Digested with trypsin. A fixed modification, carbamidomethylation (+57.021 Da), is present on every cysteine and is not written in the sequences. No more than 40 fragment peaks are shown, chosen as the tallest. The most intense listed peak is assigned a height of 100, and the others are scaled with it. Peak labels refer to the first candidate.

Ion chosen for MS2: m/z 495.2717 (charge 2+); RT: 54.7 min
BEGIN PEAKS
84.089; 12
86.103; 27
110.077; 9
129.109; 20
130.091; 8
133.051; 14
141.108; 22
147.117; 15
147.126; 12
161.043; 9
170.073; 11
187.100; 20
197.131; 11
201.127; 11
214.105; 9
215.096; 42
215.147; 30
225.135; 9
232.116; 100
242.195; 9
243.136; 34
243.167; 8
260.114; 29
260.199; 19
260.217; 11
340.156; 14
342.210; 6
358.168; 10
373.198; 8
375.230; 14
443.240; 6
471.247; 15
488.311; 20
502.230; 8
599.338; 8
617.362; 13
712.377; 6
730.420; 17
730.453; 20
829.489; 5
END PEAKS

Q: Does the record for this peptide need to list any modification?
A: The answer is no.

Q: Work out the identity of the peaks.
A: 147.117 y1, 260.199 y2, 375.230 y3, 488.311 y4, 617.362 y5, 730.420 y6, 829.489 y7, 260.114 b2, 373.198 b3, 502.230 b4, 130.091 y1-NH3, 243.167 y2-NH3, 599.338 y5-H2O, 232.116 a2, 243.136 internal-LE, 340.156 internal-EID-H2O, 342.210 internal-VLE, 358.168 internal-EID, 471.247 internal-LEID

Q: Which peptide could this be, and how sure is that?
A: CVLEIDLK - 99%